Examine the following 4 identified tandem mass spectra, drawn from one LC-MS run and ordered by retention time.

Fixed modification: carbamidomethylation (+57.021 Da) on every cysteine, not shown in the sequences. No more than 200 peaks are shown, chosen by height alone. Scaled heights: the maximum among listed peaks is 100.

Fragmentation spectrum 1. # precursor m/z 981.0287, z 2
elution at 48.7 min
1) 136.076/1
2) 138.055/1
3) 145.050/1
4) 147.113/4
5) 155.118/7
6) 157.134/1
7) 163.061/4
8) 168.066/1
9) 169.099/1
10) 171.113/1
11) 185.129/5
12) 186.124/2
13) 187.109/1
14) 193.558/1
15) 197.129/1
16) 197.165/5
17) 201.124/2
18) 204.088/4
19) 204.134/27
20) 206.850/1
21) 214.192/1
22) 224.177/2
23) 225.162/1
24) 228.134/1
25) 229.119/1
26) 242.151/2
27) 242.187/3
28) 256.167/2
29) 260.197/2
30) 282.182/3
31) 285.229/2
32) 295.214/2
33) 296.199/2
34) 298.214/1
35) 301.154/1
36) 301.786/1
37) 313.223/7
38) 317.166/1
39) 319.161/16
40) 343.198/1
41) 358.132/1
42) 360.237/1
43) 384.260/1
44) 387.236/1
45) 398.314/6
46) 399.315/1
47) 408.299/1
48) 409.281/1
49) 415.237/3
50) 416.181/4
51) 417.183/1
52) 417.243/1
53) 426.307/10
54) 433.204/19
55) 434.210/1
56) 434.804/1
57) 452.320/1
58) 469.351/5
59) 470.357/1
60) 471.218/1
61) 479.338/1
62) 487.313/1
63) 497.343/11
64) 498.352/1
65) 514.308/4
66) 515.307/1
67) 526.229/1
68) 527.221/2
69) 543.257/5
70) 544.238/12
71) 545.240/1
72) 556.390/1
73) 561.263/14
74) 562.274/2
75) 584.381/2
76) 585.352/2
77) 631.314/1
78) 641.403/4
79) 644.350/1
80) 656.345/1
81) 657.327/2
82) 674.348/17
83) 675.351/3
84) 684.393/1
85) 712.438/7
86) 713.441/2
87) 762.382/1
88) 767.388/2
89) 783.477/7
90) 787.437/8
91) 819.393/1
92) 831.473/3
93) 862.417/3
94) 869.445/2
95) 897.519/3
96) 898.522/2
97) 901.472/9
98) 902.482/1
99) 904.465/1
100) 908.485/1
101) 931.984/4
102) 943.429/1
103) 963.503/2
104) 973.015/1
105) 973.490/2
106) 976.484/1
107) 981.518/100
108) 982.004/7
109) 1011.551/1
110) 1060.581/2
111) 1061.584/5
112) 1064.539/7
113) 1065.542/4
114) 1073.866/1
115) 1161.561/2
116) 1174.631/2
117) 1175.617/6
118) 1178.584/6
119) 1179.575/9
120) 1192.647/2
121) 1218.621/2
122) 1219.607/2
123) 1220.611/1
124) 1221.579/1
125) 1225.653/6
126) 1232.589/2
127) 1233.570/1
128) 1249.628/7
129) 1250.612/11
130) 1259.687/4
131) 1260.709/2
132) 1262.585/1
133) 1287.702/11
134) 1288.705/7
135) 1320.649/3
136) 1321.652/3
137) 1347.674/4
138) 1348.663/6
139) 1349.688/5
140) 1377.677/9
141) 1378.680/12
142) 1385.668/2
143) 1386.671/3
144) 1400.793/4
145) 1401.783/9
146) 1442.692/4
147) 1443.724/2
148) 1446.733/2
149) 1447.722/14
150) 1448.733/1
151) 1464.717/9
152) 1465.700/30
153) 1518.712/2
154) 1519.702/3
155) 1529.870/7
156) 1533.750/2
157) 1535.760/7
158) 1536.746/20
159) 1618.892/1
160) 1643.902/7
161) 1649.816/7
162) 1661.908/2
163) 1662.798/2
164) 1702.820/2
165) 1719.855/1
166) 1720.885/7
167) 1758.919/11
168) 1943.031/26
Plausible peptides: {"KLALASGAANYNILQNN(deam)GK": "99%"}
Mods: deamidation on N17
Matched intensity: 44%
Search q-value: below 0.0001
Residues the ladder does not order: K1-L2
What each peak is: [(136.08, "Y immonium"), (147.11, "y1"), (157.13, "int. LA-CO"), (185.13, "int. LA"), (186.12, "y2-H2O"), (187.11, "y2-NH3"), (204.13, "y2"), (214.19, "a2"), (224.18, "b2-H2O"), (225.16, "b2-NH3"), (228.13, "int. NI"), (242.15, "int. LQ"), (242.19, "b2"), (256.17, "int. ALA"), (285.23, "a3"), (295.21, "b3-H2O"), (296.20, "b3-NH3"), (298.21, "int. LAL"), (301.15, "y3-H2O"), (313.22, "b3"), (319.16, "y3"), (343.20, "int. ALAS"), (398.31, "a4"), (399.32, "a4 13C"), (408.30, "b4-H2O"), (409.28, "b4-NH3"), (416.18, "y4-NH3"), (417.18, "y4-NH3 13C"), (426.31, "b4"), (433.20, "y4"), (434.21, "y4 13C"), (469.35, "a5"), (470.36, "a5 13C"), (471.22, "int. LQNN(deam)"), (479.34, "b5-H2O"), (497.34, "b5"), (544.24, "y5-NH3"), (545.24, "y5-NH3 13C"), (561.26, "y5"), (584.38, "b6"), (641.40, "b7"), (644.35, "b13^2"), (657.33, "y6-NH3"), (674.35, "y6"), (675.35, "y6 13C"), (712.44, "b8"), (713.44, "b8 13C"), (783.48, "b9"), (787.44, "y7"), (897.52, "b10"), (898.52, "b10 13C"), (901.47, "y8"), (902.48, "y8 13C"), (908.49, "y18-NH3^2"), (1060.58, "b11"), (1064.54, "y9"), (1065.54, "y9 13C"), (1161.56, "y10-NH3"), (1174.63, "b12"), (1178.58, "y10"), (1232.59, "y11-NH3"), (1249.63, "y11"), (1287.70, "b13"), (1288.71, "b13 13C"), (1320.65, "y12"), (1321.65, "y12 13C"), (1377.68, "y13"), (1378.68, "y13 13C"), (1400.79, "b14"), (1464.72, "y14"), (1518.71, "y15-NH3"), (1519.70, "y15-NH3 13C"), (1535.76, "y15"), (1702.82, "y17-NH3"), (1719.86, "y17")]

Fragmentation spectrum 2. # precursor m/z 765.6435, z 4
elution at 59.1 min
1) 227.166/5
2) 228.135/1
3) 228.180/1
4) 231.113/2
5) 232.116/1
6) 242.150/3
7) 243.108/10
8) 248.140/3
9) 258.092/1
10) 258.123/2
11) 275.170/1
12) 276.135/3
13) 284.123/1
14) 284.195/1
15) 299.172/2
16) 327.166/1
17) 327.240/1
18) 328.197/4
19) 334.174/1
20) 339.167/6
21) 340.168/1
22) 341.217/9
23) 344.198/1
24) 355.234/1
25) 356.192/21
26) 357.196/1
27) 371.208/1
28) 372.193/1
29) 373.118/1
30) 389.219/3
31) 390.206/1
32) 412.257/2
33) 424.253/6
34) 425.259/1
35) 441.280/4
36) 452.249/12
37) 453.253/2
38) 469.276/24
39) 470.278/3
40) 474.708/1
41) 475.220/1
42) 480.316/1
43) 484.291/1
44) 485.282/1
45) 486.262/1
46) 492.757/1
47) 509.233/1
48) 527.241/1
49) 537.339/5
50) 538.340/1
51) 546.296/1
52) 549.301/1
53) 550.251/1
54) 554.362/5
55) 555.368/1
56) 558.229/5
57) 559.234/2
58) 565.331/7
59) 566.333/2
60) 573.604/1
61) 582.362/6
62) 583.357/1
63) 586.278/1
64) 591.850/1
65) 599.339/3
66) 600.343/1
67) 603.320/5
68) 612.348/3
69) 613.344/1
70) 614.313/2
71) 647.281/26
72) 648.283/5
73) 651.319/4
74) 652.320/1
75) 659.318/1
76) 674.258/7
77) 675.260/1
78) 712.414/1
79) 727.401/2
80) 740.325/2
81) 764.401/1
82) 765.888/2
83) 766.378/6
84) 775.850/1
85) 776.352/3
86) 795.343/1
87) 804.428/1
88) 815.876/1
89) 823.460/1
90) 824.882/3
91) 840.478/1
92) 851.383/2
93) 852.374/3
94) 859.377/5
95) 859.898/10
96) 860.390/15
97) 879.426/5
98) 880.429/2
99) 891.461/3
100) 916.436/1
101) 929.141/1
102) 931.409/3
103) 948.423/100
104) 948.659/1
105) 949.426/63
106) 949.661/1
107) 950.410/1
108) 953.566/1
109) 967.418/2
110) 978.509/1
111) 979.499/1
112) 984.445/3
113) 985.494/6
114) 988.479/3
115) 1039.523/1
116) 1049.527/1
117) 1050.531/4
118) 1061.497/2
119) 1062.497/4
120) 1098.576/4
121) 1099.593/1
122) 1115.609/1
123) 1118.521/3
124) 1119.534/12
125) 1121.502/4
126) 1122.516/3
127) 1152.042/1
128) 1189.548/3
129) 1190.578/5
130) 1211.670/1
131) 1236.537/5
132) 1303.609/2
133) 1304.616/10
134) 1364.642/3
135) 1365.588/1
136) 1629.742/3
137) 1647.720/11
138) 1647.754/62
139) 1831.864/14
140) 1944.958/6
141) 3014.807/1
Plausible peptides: {"QFIIQKEDLLLAPADKDHW(diox)YGGVQSR": "85%"}
Mods: dioxidation on W19
Matched intensity: 24%
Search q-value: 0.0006
Residues the ladder does not order: Q1-F2, I4-L9, W19-Y20, G22-V23, Q24-R26
What each peak is: [(248.14, "a2"), (258.12, "b2-H2O"), (276.14, "b2"), (284.12, "int. PAD"), (355.23, "int. IIQ"), (371.21, "b3-H2O"), (372.19, "b3-NH3"), (389.22, "b3"), (390.21, "y3"), (484.29, "b4-H2O"), (485.28, "b4-NH3"), (492.76, "b8-H2O^2"), (546.30, "y5"), (549.30, "b9-H2O^2"), (573.60, "y15^3"), (603.32, "y6"), (612.35, "b5-H2O"), (740.33, "y12^2"), (775.85, "y13^2"), (815.88, "y14-NH3^2"), (851.38, "y15-NH3^2"), (859.90, "y15^2"), (916.44, "y16^2"), (967.42, "y8-NH3"), (984.45, "y8"), (985.49, "b8-NH3"), (1098.58, "b9-NH3"), (1115.61, "b9"), (1121.50, "y9"), (1122.52, "y9 13C"), (1211.67, "b10-NH3"), (1236.54, "y10"), (1364.64, "y11"), (1629.74, "y14-H2O"), (1647.75, "y14"), (1831.86, "y16"), (1944.96, "y17")]

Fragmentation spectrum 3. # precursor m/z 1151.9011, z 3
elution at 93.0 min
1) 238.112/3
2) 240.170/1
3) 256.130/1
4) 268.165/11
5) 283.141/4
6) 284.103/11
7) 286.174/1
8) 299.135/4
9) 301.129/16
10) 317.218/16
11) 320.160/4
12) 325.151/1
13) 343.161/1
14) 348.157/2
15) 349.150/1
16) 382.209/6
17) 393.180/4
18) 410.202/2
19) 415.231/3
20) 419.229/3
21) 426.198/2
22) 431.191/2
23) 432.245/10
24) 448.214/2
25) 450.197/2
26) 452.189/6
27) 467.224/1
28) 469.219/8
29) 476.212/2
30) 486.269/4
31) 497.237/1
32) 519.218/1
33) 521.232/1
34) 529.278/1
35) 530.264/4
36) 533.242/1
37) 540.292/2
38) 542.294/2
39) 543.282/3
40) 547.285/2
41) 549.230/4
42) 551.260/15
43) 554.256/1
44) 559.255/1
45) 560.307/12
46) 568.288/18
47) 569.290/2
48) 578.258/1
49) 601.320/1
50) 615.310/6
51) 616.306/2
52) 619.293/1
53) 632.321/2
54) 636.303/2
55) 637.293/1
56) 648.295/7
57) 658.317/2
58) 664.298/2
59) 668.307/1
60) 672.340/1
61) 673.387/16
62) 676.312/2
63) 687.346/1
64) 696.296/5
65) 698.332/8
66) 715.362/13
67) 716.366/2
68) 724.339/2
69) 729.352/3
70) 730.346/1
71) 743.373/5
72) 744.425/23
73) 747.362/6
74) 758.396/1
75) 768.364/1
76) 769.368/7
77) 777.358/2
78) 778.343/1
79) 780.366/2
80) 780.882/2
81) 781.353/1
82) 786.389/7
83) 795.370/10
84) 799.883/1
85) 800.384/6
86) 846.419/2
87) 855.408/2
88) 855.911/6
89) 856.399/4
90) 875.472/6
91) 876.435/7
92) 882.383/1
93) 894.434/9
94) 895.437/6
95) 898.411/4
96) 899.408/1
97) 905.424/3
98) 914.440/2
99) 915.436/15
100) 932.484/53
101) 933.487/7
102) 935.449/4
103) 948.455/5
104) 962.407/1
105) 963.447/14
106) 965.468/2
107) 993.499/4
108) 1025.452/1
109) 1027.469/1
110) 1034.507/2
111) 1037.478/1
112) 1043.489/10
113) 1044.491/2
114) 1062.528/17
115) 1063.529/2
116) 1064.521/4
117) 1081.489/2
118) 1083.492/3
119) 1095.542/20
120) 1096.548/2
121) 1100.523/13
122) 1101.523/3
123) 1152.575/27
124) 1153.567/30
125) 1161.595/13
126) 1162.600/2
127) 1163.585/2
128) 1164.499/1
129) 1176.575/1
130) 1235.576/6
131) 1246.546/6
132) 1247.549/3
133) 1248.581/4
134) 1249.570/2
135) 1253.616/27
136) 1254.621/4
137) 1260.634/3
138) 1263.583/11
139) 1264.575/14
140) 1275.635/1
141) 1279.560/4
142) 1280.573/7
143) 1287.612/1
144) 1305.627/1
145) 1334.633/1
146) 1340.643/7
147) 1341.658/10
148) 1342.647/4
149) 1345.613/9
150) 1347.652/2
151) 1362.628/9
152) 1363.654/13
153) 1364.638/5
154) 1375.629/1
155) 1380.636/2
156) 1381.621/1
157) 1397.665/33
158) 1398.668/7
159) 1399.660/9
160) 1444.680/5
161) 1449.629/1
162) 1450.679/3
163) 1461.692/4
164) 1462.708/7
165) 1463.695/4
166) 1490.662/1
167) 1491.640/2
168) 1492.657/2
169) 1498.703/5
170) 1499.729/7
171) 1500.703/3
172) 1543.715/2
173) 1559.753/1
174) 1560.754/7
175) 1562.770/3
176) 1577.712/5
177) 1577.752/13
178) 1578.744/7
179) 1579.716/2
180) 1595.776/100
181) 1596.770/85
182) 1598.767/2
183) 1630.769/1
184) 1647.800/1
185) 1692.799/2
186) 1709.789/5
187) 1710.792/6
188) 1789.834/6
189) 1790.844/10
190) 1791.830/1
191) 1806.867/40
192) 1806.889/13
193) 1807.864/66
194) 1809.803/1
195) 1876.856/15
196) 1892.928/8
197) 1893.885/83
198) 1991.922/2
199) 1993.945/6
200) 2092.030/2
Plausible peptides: {"WNPAVFAEQGYVVVSPNPTGSTGYGMALQN(deam)GIK": "99%"}
Mods: deamidation on N30
Matched intensity: 70%
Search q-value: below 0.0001
Residues the ladder does not order: W1-N2, P3-A4, T22-G23, G31-K33
What each peak is: [(256.13, "int. PTG"), (268.17, "int. PAV"), (283.14, "int. NPA"), (284.10, "b2-NH3"), (286.17, "int. VVS"), (299.14, "int. SPN"), (301.13, "b2"), (317.22, "y3"), (320.16, "int. GYV"), (343.16, "int. PTGS"), (348.16, "int. FAE"), (349.15, "int. QGY"), (382.21, "int. NPAV"), (410.20, "int. PNPT"), (415.23, "int. PAVF"), (419.23, "int. GYVV"), (432.25, "y4"), (452.19, "b4-NH3"), (467.22, "int. PNPTG"), (469.22, "b4"), (476.21, "int. FAEQ"), (486.27, "int. PAVFA"), (540.29, "a5"), (543.28, "y5-NH3"), (551.26, "b5-NH3"), (554.26, "int. PNPTGS"), (560.31, "y5"), (568.29, "b5"), (569.29, "b5 13C"), (615.31, "int. PAVFAE"), (673.39, "y6"), (698.33, "b6-NH3"), (715.36, "b6"), (716.37, "b6 13C"), (744.43, "y7"), (758.40, "a7"), (769.37, "b7-NH3"), (786.39, "b7"), (846.42, "y17-H2O^2"), (855.41, "y17^2"), (875.47, "y8"), (898.41, "b8-NH3"), (899.41, "b8-NH3 13C"), (915.44, "b8"), (932.48, "y9"), (933.49, "y9 13C"), (1043.49, "b9"), (1044.49, "b9 13C"), (1083.49, "b10-NH3"), (1095.54, "y10"), (1096.55, "y10 13C"), (1100.52, "b10"), (1101.52, "b10 13C"), (1235.58, "a11"), (1246.55, "b11-NH3"), (1247.55, "b11-NH3 13C"), (1253.62, "y12"), (1254.62, "y12 13C"), (1263.58, "b11"), (1264.58, "b11 13C"), (1334.63, "y26^2"), (1340.64, "y13"), (1345.61, "b12-NH3"), (1362.63, "b12"), (1380.64, "y14-NH3"), (1397.67, "y14"), (1398.67, "y14 13C"), (1399.66, "y14 13C2"), (1444.68, "b13-NH3"), (1461.69, "b13"), (1498.70, "y15"), (1560.75, "b14"), (1577.75, "y16-H2O"), (1578.74, "y16-H2O 13C"), (1595.78, "y16"), (1596.77, "y16 13C"), (1630.77, "b15-NH3"), (1647.80, "b15"), (1692.80, "y17-NH3"), (1709.79, "y17"), (1710.79, "y17 13C"), (1789.83, "y18-NH3"), (1790.84, "y18-NH3 13C"), (1806.87, "y18"), (1807.86, "y18 13C"), (1876.86, "y19-NH3"), (1893.89, "y19"), (2092.03, "y21")]

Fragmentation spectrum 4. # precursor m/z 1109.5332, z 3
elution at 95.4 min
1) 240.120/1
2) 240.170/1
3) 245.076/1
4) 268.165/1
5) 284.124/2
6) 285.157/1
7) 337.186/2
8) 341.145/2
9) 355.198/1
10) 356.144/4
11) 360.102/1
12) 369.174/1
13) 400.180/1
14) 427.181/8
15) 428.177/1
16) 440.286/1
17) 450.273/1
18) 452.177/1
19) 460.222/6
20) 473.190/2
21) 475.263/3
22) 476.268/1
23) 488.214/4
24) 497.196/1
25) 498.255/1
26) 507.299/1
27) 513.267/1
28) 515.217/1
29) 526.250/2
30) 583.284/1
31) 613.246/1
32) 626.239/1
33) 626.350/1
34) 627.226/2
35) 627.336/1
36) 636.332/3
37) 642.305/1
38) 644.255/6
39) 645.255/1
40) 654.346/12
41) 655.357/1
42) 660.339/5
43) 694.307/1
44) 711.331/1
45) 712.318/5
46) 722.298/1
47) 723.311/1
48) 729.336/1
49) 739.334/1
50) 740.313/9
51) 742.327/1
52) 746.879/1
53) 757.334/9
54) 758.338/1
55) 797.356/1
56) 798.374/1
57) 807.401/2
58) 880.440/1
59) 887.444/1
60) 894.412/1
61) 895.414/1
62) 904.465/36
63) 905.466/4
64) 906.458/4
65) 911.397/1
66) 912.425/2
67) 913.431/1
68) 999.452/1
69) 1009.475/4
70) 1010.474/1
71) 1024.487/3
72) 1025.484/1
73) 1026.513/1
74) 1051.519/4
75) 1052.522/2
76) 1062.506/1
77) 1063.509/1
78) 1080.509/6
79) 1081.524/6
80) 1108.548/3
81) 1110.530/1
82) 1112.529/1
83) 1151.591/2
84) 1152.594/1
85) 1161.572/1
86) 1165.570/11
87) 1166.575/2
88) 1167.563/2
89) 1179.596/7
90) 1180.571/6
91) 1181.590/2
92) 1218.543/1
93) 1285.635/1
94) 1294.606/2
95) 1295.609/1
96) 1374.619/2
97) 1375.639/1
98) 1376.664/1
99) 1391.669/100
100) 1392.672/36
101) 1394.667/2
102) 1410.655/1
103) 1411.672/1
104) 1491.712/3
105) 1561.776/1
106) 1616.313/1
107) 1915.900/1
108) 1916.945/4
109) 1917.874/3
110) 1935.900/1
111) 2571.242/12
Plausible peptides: {"GNIDDEIPGLSLGEPEEAVPEGGFPFGQGATAR": "90%"}
Mods: none
Matched intensity: 71%
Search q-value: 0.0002
Residues the ladder does not order: G1-I3, P8-G9, S11-E14, P15-E17, A18-V19, G27-Q28, G29-R33
What each peak is: [(245.08, "int. DE"), (268.17, "int. IPG"), (284.12, "int. GEP"), (285.16, "b3"), (341.15, "int. PEGG"), (355.20, "int. PGLS"), (356.14, "int. EPE"), (360.10, "int. DDE"), (400.18, "b4"), (427.18, "int. PEEA"), (473.19, "int. IDDE"), (475.26, "y5"), (476.27, "y5 13C"), (488.21, "int. PEGGF"), (497.20, "b5-H2O"), (515.22, "b5"), (526.25, "int. PEEAV"), (583.28, "y12^2"), (626.24, "b6-H2O"), (627.23, "b6-NH3"), (644.26, "b6"), (645.26, "b6 13C"), (660.34, "y7"), (729.34, "a7"), (739.33, "b7-H2O"), (740.31, "b7-NH3"), (757.33, "b7"), (758.34, "b7 13C"), (807.40, "y8"), (887.44, "y9-NH3"), (904.47, "y9"), (905.47, "y9 13C"), (911.40, "b9"), (1024.49, "b10"), (1025.48, "b10 13C"), (1051.52, "y10"), (1052.52, "y10 13C"), (1165.57, "y12"), (1166.58, "y12 13C"), (1285.64, "y26^2"), (1294.61, "y13"), (1295.61, "y13 13C"), (1374.62, "y14-NH3"), (1391.67, "y14"), (1392.67, "y14 13C"), (1410.66, "b14"), (1561.78, "y16"), (1916.95, "y19"), (1917.87, "b19-H2O"), (1935.90, "b19")]

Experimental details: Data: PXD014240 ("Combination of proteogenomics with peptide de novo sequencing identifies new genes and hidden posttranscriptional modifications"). The biological material was derived from Sordaria macrospora. Proteolysis was carried out with trypsin.